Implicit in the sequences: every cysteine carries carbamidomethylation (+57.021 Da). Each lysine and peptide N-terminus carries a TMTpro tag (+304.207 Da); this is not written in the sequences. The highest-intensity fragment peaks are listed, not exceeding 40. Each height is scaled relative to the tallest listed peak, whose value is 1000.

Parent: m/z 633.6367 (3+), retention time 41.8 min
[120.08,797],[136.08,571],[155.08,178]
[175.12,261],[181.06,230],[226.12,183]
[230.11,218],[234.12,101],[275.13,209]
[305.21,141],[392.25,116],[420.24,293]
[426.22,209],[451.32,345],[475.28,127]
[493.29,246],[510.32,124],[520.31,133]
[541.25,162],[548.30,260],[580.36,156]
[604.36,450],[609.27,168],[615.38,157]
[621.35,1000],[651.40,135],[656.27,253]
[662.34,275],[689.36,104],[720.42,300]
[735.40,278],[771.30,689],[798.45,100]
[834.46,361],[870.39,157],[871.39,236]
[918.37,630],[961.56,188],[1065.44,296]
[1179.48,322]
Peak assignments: 120.08 F immonium, 175.12 y(1), 230.11 int TQ, 305.21 tag ion, 392.25 b(1), 426.22 y(3), 475.28 b(2)-H2O, 493.29 b(2), 541.25 y(4), 621.35 b(3), 656.27 y(5), 720.42 b(4), 771.30 y(6), 834.46 b(5), 918.37 y(7), 1065.44 y(8), 1179.48 y(9)
Best hit: STQVNFFDDDNHR, 99%
PTMs: only the fixed ones | Calculated mass: 1897.8879 Da | Cleavages seen: 11 of 12 | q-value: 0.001 | Protein match: Serine/threonine-protein kinase SMG1 (Smg1, Q8BKX6) | Protein positions: 3000-3012 | Neutral mass: 1897.888 Da

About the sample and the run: The sample derives from Mus musculus. Conditions of this sample: extract: streptavidin-enriched biotinylated proteins; fraction: fraction 4. The digesting enzyme was trypsin. MS/MS fragmentation: HCD.